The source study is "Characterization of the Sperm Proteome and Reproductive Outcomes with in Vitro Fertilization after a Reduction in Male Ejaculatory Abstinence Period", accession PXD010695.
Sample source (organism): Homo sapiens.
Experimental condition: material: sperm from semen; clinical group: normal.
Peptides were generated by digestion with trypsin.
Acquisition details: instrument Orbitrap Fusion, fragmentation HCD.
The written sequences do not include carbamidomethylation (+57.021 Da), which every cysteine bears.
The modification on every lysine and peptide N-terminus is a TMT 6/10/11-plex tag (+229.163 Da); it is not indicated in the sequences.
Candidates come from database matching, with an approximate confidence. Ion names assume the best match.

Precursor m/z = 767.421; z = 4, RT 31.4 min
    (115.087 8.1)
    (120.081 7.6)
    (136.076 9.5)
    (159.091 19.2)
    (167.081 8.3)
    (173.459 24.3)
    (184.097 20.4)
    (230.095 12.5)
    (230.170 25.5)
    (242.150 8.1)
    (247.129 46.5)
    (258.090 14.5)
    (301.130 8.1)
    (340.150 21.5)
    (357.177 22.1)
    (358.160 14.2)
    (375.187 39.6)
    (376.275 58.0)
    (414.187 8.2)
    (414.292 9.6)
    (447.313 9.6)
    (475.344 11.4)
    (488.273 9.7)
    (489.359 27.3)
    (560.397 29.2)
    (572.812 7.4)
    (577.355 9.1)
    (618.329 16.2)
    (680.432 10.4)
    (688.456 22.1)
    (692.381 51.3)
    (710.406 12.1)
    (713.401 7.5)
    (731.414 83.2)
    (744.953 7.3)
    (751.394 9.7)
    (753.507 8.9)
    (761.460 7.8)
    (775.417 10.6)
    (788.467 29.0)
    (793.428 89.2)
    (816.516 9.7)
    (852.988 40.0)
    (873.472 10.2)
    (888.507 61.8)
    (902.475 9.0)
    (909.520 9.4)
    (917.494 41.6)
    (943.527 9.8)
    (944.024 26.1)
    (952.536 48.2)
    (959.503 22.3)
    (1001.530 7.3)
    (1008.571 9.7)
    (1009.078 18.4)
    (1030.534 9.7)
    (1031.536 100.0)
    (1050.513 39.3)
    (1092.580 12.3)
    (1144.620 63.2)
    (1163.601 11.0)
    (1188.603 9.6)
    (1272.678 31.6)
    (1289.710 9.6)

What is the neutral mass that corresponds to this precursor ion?
3065.655 Da = 4 × (m/z − 1.00728).

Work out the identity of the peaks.
* 376.275 = y1+ +K
* 489.359 = y2+ +L
* 560.397 = y3+ +A
* 688.456 = y4+ +Q
* 816.516 = y5+ +Q
* 680.432 = y7++ +KW
* 744.953 = y8++ +E
* 788.467 = y9++ +S
* 852.988 = y10++ +E
* 888.507 = y11++ +A
* 952.536 = y12++ +Q
* 1009.078 = y13++ +I
* 414.292 = b2+ +AI
* 577.355 = b3+ +Y
* 692.381 = b4+ +D
* 793.428 = b5+ +T
* 1050.513 = b7+ +PC
* 1163.601 = b8+ +I
* 943.527 = y12-H2O++
* 944.024 = y12-NH3++
* 775.417 = b5-H2O+
* 230.095 = int PC-CO
* 242.150 = int IQ
* 258.090 = int PC
* 136.076 = imm. Y
* 159.091 = imm. W
* 230.170 = whole tag

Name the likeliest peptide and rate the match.
AIYDTPCIQAESEKWQQALK
P(correct): 0.99
Other contenders: none

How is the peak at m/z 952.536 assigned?
The peak at m/z 952.536 is the ion y12++, which here means the last 12 residues (QAESEKWQQALK), charge 2+.

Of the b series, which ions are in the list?
b2, b3, b4, b5, b7 and b8.

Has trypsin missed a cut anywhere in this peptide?
Total missed: 1 (after K14).

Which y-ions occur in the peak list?
y1, y2, y3, y4, y5, y7, y8, y9, y10, y11, y12 and y13.